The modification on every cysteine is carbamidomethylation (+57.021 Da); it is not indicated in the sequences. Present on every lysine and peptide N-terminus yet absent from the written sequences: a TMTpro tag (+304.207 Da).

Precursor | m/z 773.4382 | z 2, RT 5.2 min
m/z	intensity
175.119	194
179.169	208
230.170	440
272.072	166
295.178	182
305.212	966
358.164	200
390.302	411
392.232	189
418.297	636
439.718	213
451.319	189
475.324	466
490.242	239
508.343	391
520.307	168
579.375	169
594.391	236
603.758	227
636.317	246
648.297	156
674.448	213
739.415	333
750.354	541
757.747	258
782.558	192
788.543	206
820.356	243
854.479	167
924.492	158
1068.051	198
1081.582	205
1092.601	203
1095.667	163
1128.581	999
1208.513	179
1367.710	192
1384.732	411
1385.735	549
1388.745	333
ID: IGFGQCAGK [0.99]
Calculated monoisotopic mass: 1544.8630 Da
Mass error: -0.8 ppm
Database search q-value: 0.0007
Taxon: Homo sapiens
Matched peaks:
1128.581,y8
305.212,intact tag
418.297,b1
475.324,b2
390.302,a1
508.343,y2
739.415,y4
594.391,a3
451.319,y1
579.375,y3
924.492,y6

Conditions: Species sampled: Homo sapiens. Recorded for this sample: run type: fraction series; material: spinal cord tissue; extract: high-pH reversed-phase peptide fraction; fraction: 23. The protease used was trypsin. Fragment spectra were generated by HCD and measured on Orbitrap Astral.